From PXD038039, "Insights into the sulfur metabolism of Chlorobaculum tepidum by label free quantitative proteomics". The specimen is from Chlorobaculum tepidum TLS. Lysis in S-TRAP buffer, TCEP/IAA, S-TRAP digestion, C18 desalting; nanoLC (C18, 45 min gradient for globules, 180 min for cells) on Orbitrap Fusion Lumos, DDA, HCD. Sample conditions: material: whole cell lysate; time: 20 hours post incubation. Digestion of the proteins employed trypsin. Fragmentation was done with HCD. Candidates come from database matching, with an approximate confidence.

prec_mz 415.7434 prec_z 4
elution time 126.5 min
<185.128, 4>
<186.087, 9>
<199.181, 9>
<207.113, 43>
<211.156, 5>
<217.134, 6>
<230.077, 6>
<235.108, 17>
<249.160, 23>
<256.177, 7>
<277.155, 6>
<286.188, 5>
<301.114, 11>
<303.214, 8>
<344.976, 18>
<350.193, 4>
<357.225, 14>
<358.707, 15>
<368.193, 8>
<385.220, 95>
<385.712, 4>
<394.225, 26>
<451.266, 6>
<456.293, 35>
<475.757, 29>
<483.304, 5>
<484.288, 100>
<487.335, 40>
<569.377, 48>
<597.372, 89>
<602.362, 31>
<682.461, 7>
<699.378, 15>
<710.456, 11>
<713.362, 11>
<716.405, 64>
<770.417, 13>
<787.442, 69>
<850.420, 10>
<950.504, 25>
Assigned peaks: y2+ +KR 303.21, y4+ +AL 487.34, y5+ +D 602.36, y6+ +N 716.41, y6++ 358.71, y7+ +A 787.44, y7++ 394.23, y8+ +Y 950.50, y8++ 475.76, b2+ +RV 256.18, b3+ +E 385.22, b4+ +V 484.29, b5+ +L 597.37, b6+ +I 710.46, y2-NH3+ 286.19, y6-NH3+ 699.38, y6-NH3++ 350.19, y7-NH3+ 770.42, y7-NH3++ 385.71, b3-NH3+ 368.19, a3+ 357.23, a4+ 456.29, a5+ 569.38, a6+ 682.46, internal-AL 185.13, internal-AN 186.09, internal-YA-CO 207.11, internal-ND 230.08, internal-YA 235.11, internal-IY-CO 249.16, internal-IY 277.16, internal-AND 301.11
Candidate sequences:
- RVEVLIYANDALKR (0.99)
Modified residues: none | Calculated mass: 1658.9468 Da | Matched intensity: 93% | Bonds covered: 10 of 13 | Protein: OmpA family protein (CT1353, Q8KCR0) | Species: Chlorobaculum tepidum | Order taken from the database: R1-V2, A11-L12, K13-R14